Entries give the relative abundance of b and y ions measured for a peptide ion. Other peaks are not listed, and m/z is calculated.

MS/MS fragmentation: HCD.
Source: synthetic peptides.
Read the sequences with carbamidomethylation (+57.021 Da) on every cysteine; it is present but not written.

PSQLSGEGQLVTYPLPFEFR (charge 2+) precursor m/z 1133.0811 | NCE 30
175.119	11	y1
313.151	46	b3
322.187	18	y2
426.235	23	b4
513.267	9	b5
695.351	60	y5
699.331	23	b7
808.435	6	y6
884.411	18	b9
905.488	100	y7
997.495	20	b10
1068.551	37	y8
1096.563	13	b11
1169.599	67	y9
1197.611	8	b12
1268.667	38	y10
1360.674	8	b13
1381.751	26	y11
1509.810	7	y12
1566.832	28	y13
1695.874	6	y14
1752.896	16	y15
1839.928	14	y16
1953.012	6	y17

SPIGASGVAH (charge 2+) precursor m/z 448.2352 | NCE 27
156.077	33	y1
185.092	36	b2
227.114	18	y2
298.176	12	b3
326.182	2	y3
355.198	6	b4
356.193	7	y8(2+)
383.204	7	y4
404.719	43	y9(2+)
426.235	4	b5
470.236	15	y5
513.267	1	b6
541.273	13	y6
598.294	100	y7
669.357	2	b8
711.378	39	y8
740.394	3	b9

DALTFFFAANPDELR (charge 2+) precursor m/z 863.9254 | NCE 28
175.119	7	y1
187.071	17	b2
288.203	11	y2
300.155	25	b3
401.203	28	b4
417.246	11	y3
443.225	2	y8(2+)
516.759	1	y9(2+)
532.273	3	y4
548.271	9	b5
590.293	3	y10(2+)
629.325	56	y5
663.828	1	y11(2+)
695.340	11	b6
743.368	52	y6
814.405	66	y7
842.408	5	b7
885.442	80	y8
913.445	4	b8
984.483	3	b9
1032.511	100	y9
1098.526	1	b10
1179.579	86	y10
1326.648	41	y11
1427.695	18	y12
1540.779	1	y13

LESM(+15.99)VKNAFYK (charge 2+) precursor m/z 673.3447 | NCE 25
147.113	16	y1
243.134	14	b2
310.176	18	y2
330.166	3	b3
457.245	4	y3
477.201	3	b4
508.765	5	y8(2+)
518.760	1	b9(2+)
528.282	3	y4
552.281	100	y9(2+)
576.270	6	b5
616.803	27	y10(2+)
642.325	11	y5
770.420	15	y6
818.408	1	b7
869.488	10	y7
889.445	4	b8
1016.523	3	y8
1036.513	17	b9
1103.555	18	y9
1199.577	12	b10

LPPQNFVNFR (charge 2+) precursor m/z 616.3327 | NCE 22
175.119	1	y1
211.144	20	b2
308.197	1	b3
322.187	1	y2
436.230	2	y3
462.738	1	y7(2+)
511.264	32	y8(2+)
535.299	2	y4
550.298	1	b5
559.791	100	y9(2+)
682.367	2	y5
697.367	1	b6
796.410	4	y6
910.478	1	b8
924.469	2	y7
1021.521	47	y8
1057.547	1	b9
1118.574	1	y9

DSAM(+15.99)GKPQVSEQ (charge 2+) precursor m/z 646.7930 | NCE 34
147.076	100	y1
203.066	18	b2
274.103	34	b3
276.119	11	y2
363.151	13	y3
416.187	5	b8(2+)
421.139	36	b4
462.219	5	y4
465.721	8	b9(2+)
478.160	11	b5
509.237	6	b10(2+)
573.758	2	b11(2+)
606.255	14	b6
687.331	32	y6
703.308	2	b7
815.426	13	y7
831.367	22	b8
872.447	33	y8
930.435	27	b9
1017.467	11	b10
1019.483	14	y9
1090.520	3	y10
1146.510	14	b11

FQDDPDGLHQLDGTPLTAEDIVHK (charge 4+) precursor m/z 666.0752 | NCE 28
147.113	11	y1
248.666	2	y4(2+)
276.134	86	b2
284.172	22	y2
306.179	1	y5(2+)
370.701	4	y6(2+)
383.240	11	y3
391.161	14	b3
406.219	15	y7(2+)
456.743	28	y8(2+)
496.324	9	y4
506.188	19	b4
513.285	2	y9(2+)
561.811	100	y10(2+)
577.249	2	b10(2+)
591.976	5	y16(3+)
611.351	19	y5
629.671	1	y17(3+)
633.791	5	b11(2+)
640.846	4	y12(2+)
648.678	8	y18(3+)
691.305	5	b12(2+)
698.359	3	y13(2+)
718.268	2	b6
719.371	24	y20(3+)
719.815	4	b13(2+)
740.394	34	y6
754.901	3	y14(2+)
757.713	8	y21(3+)
770.339	38	b14(2+)
796.056	34	y22(3+)
811.431	41	y7
838.742	3	y23(3+)
875.408	4	b16(2+)
887.460	3	y16(2+)
888.373	2	b8
912.479	57	y8
1025.563	8	y9
1078.553	3	y20(2+)
1122.615	17	y10
1266.575	3	b11
1539.671	1	b14

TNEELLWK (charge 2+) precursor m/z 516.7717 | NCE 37
147.113	35	y1
216.098	36	b2
280.184	1	y4(2+)
333.192	100	y2
345.140	6	b3
446.276	30	y3
474.183	2	b4
559.360	21	y4
587.267	1	b5
688.403	10	y5
700.351	1	b6
817.445	12	y6
931.488	3	y7

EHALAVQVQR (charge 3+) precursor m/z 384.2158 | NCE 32
175.119	67	y1
226.119	4	b4(2+)
267.109	44	b2
303.178	38	y2
338.146	63	b3
402.246	86	y3
451.230	32	b4
522.267	100	b5
530.305	60	y4
621.336	15	b6
629.373	4	y5

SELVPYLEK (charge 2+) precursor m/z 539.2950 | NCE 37
147.113	8	y1
217.082	100	b2
276.155	12	y2
325.181	6	y5(2+)
330.166	32	b3
374.716	1	y6(2+)
389.239	25	y3
429.234	1	b4
552.303	11	y4
649.356	84	y5
748.424	15	y6
861.508	8	y7
990.551	1	y8

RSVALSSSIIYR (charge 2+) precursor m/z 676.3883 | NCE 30
175.119	100	y1
338.182	7	y2
414.246	9	b4
738.414	7	y6
788.426	19	b8
825.446	9	y7
901.510	54	b9
938.531	18	y8
1009.568	20	y9
1014.594	72	b10
1108.636	21	y10
1177.658	50	b11
1195.668	69	y11

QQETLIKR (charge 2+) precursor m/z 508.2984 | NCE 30
175.119	59	y1
257.124	14	b2
303.214	44	y2
315.719	14	y5(2+)
386.167	2	b3
416.298	48	y3
529.382	44	y4
630.430	59	y5
759.472	100	y6
887.531	10	y7

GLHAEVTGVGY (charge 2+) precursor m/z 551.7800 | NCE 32
182.081	97	y1
239.103	100	y2
308.172	16	b3
338.171	3	y3
379.209	15	b4
383.198	3	b8(2+)
496.240	1	y5
508.251	31	b5
607.320	33	b6
708.367	12	b7
765.389	62	b8
864.457	37	b9
921.479	21	b10

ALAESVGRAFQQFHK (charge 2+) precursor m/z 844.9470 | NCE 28
147.113	27	y1
185.128	12	b2
256.166	12	b3
284.172	55	y2
431.240	13	y3
559.299	13	y4
652.847	15	y11(2+)
703.365	11	b13(2+)
752.886	22	y13(2+)
771.894	88	b14(2+)
1002.537	25	b10
1118.585	11	y9
1130.595	23	b11
1258.654	29	b12
1405.722	100	b13